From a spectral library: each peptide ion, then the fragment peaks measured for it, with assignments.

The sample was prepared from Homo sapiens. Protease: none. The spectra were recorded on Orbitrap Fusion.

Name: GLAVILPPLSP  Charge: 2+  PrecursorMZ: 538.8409
86.094   101 imm. L/I;
116.070   469 y1;
143.118   125 a2;
167.055   16;
171.113   182 b2;
173.485   37;
183.149   25 internal-LP-CO;
185.092   26 y2-H2O;
195.112   16 internal-PP;
197.128   28;
203.103   257 y2;
211.144   35 internal-LP;
239.175   16;
242.150   215 b3;
284.197   45 internal-LAV;
296.197   16;
298.176   42 y3-H2O;
299.062   52;
302.060   17;
308.197   86 internal-LPP;
310.213   21;
313.223   80 a4;
327.239   18;
338.244   17;
341.218   195 b4;
352.260   17;
355.234   43;
367.233   16;
377.219   30;
395.229   172 y4-H2O;
397.281   17 internal-LAVI;
409.281   27;
413.240   51 y4;
417.034   16;
421.281   16 internal-ILPP;
426.307   61 a5;
454.302   267 b5;
468.319   25;
492.281   57 y5-H2O;
505.107   15;
508.312   36;
510.292   999 y5;
521.133   20;
522.364   18;
567.386   480 b6;
601.112   64;
605.363   15 y6-H2O;
621.397   26;
623.376   254 y6;
636.372   25;
664.439   21 b7;
720.462   23;
735.439   21;
736.457   140 y7;
761.482   19;
791.503   23;
835.530   23 y8;
848.520   32;
874.574   216 b9;
943.590   17 b10-H2O;
961.605   407 b10;
1011.204   27;
1075.648   71;
1077.322   46
Certainty: confident

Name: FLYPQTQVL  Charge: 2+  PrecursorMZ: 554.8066
84.045   131 imm. Q-NH3;
86.097   584 imm. L/I;
101.072   145 imm. Q;
115.087   45;
120.082   350 imm. F;
132.103   382 y1;
136.077   247 imm. Y;
143.119   40;
166.087   29;
173.130   42;
173.482   60;
183.114   29;
185.093   29;
212.105   60 internal-QT-H2O;
226.121   240 internal-PQ;
228.136   29 internal-QV;
230.116   105 internal-QT;
231.172   216 y2;
233.167   319 a2;
243.136   29;
249.162   32;
257.125   27;
261.162   287 b2;
309.159   154 internal-PQT-H2O;
311.108   29;
327.169   100 internal-PQT;
344.196   34;
359.231   29 y3;
375.205   40;
379.203   28;
389.186   40 internal-YPQ;
424.227   233 b3;
437.217   51;
455.229   127 internal-PQTQ;
460.281   103 y4;
475.265   52;
507.261   32;
535.261   35;
545.747   30;
585.266   32;
600.281   31;
618.291   36;
649.342   135 b5;
685.394   416 y6;
717.364   56;
732.378   117 b6-H2O;
735.442   43;
750.389   75 b6;
776.409   38;
829.357   31;
848.457   54 y7;
850.449   38 a7;
859.443   39;
860.440   281 b7-H2O;
861.426   40 b7-NH3;
877.456   37;
878.449   965 b7;
944.392   38;
958.518   138;
959.507   46 b8-H2O;
960.496   62 b8-NH3;
977.517   999 b8;
1090.607   160;
1108.685   90
Certainty: confident

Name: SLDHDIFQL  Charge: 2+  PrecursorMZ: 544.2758
84.043   81 imm. Q-NH3;
84.081   155;
86.096   599 imm. L/I;
101.071   50 imm. Q;
102.055   52;
110.071   46 imm. H;
118.086   220;
120.081   423 imm. F;
129.102   129;
132.102   125 y1;
136.076   767;
166.053   118;
173.128   258 a2;
173.479   34;
197.128   35;
201.124   152 b2;
205.119   45;
233.165   82;
242.150   43 y2-H2O;
243.134   113 y2-NH3;
253.094   63;
279.138   51;
281.150   324;
324.131   41;
348.192   44;
368.121   51 internal-DHD;
437.214   37;
443.741   50;
461.277   35;
464.181   108;
479.262   50;
521.312   45;
550.301   40;
568.237   206 b5;
624.340   41;
627.244   58;
653.326   43 a6;
663.384   33;
681.321   246 b6;
692.362   95;
693.365   212;
713.402   63;
773.392   98;
778.450   48;
788.437   73;
800.393   95 a7;
805.447   227;
806.449   999;
810.449   178;
826.486   63;
828.395   197 b7;
882.482   39;
885.475   36;
886.473   179;
923.535   113;
938.423   42;
955.528   49;
956.446   370 b8;
957.502   76;
968.509   52;
969.512   842;
1069.589   81;
1070.517   95;
1086.593   430
Certainty: probable

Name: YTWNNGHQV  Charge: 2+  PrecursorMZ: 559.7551
110.072   27 imm. H;
136.077   120 imm. Y;
159.094   81 imm. W;
170.062   12;
192.104   66;
195.090   11;
228.137   15 y2-H2O;
237.126   60 a2;
260.142   12;
265.122   47 b2;
378.157   11;
383.209   14 y3;
423.178   13 internal-NNGH;
440.232   13 y4;
457.234   11;
551.250   28 prec-NH3^2;
554.275   28 y5;
564.239   14;
609.260   18;
651.295   18 y6-NH3;
668.320   66 y6;
679.289   15 b5;
737.319   17;
837.375   47 y7-NH3;
854.401   190 y7;
955.448   53 y8;
981.483   20;
1001.437   20 b8;
1100.490   78;
1118.515   999 prec
Certainty: confident

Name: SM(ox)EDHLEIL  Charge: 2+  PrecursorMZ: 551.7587
84.081   28;
86.097   557 imm. L/I;
102.055   45 imm. E;
110.072   61 imm. H;
118.087   40;
120.081   26;
129.103   42;
132.103   169 y1;
154.051   51;
173.484   42;
183.114   26;
185.166   26;
213.161   19;
215.140   19;
229.120   69;
235.076   18 b2;
243.135   19;
245.188   85 y2;
247.130   30;
251.151   17;
257.173   24;
270.162   25;
285.169   233;
364.127   29 internal-EDH-H2O;
382.139   35 internal-EDH;
442.211   17;
472.719   26;
486.716   36;
487.246   22;
495.222   21 internal-EDHL;
524.214   23;
588.213   43 a5;
600.328   28;
616.208   80 b5;
624.267   38;
649.370   32;
657.350   22;
665.293   32 b6-CH4SO;
684.339   23;
701.296   21 a6;
716.390   24;
726.373   57;
729.293   63 b6;
737.353   22;
744.384   88;
777.464   38;
794.336   108 b7-CH4SO;
801.421   273;
827.457   17;
829.471   91;
830.340   19 a7;
840.330   18 b7-H2O;
857.469   183;
858.336   599 b7;
868.448   34 y7;
890.551   38;
907.421   18 b8-CH4SO;
943.427   72 a8;
958.516   29;
971.420   474 b8;
986.510   184;
1084.506   39;
1102.519   999 prec;
1102.707   365
Certainty: confident